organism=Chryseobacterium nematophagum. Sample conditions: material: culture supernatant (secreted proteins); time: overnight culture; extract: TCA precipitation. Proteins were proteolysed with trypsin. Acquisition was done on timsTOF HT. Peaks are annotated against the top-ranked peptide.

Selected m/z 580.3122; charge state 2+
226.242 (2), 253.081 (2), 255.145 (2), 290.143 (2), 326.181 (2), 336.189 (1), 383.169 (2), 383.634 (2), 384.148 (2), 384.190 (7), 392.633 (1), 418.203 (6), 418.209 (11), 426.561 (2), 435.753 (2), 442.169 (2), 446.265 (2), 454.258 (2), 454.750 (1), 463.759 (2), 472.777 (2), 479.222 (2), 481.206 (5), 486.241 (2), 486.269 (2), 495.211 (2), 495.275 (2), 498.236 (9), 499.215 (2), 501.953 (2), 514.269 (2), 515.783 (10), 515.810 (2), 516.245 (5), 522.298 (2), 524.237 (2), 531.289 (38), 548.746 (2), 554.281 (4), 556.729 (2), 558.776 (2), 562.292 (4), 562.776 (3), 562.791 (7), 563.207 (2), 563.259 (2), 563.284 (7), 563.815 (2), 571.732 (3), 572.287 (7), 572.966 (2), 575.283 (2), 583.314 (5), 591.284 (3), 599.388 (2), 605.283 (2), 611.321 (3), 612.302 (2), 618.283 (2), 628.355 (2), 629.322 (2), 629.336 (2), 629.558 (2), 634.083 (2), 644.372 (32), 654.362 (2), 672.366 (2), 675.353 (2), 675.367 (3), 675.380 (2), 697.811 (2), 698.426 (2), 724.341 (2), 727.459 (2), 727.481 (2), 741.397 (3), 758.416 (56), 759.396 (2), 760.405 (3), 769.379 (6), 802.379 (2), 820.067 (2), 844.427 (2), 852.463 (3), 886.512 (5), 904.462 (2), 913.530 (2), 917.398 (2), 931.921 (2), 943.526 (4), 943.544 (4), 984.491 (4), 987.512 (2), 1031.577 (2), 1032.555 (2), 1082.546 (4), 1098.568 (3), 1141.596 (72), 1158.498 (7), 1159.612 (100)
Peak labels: y2 +DR (290.14), y3 +Q (418.20), y4 +I (531.29), y5 +I (644.37), y6 +N (758.42), y7 +K (886.51), y8 +G (943.53), y9²⁺ +S (515.78), b5 (516.25), b6 +I (629.32), y4-NH3 (514.27), y6-NH3 (741.40), y8-NH3²⁺ (463.76), b4-H2O (384.19), b5-H2O (498.24), b5-NH3 (499.22), b6-H2O (611.32), b6-NH3 (612.30), b8-H2O (852.46)
Peptide matches:
1. ESGKNIIQDR [very strong, 99%]
Modifications: none
Chemical formula: C47H82N16O18
Monoisotopic mass: 1158.5993 Da
Source protein: Deoxynucleoside kinase (D1631_12680, A0A3M7TKJ7)
Organism: Chryseobacterium nematophagum
Precursor neutral mass: 1158.610 Da
Order not fixed by the main ion series: D9-R10